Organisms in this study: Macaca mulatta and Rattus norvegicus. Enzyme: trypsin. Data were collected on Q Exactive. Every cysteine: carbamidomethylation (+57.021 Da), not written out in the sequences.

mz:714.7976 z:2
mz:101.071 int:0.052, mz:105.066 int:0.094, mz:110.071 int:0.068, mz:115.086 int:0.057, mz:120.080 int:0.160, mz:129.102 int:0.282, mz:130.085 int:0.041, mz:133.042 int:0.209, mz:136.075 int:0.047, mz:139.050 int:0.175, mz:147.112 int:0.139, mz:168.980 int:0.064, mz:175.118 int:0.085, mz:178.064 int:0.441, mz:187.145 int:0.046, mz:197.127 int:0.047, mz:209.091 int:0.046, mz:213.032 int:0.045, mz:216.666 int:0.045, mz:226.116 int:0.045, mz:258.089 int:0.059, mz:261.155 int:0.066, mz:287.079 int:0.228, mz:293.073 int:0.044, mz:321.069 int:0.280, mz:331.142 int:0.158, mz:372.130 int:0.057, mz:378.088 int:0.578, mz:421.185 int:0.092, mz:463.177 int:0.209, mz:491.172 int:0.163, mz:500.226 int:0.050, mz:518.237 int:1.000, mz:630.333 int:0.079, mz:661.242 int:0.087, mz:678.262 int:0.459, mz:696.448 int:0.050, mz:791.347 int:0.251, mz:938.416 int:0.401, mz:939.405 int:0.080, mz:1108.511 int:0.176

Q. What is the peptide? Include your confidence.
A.
1. CCGLFICPCNK	99%

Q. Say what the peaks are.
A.
* 518.237 = y4
* 378.088 = b3
* 678.262 = y5
* 938.416 = y7
* 129.102 = y1-H2O
* 321.069 = b2
* 791.347 = y6
* 463.177 = a4
* 133.042 = a1
* 1108.511 = y9
* 491.172 = b4
* 120.080 = F immonium
* 331.142 = int. CGL
* 147.112 = y1
* 421.185 = y3
* 661.242 = y5-NH3
* 261.155 = y2
* 258.089 = int. CP
* 372.130 = int. PCN
* 500.226 = y4-H2O
* 293.073 = a2
* 130.085 = y1-NH3

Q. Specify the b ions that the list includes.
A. b2, b3 and b4.

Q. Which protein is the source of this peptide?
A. Multifunctional fusion protein (SNAP25, I2CXZ2, Macaca mulatta), residues 84 to 94; the same sequence is also encoded elsewhere (other genes: 1).

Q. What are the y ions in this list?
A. y1, y2, y3, y4, y5, y6, y7 and y9.

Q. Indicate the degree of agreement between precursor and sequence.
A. theoretical_mz=714.7982; error=-0.8 ppm.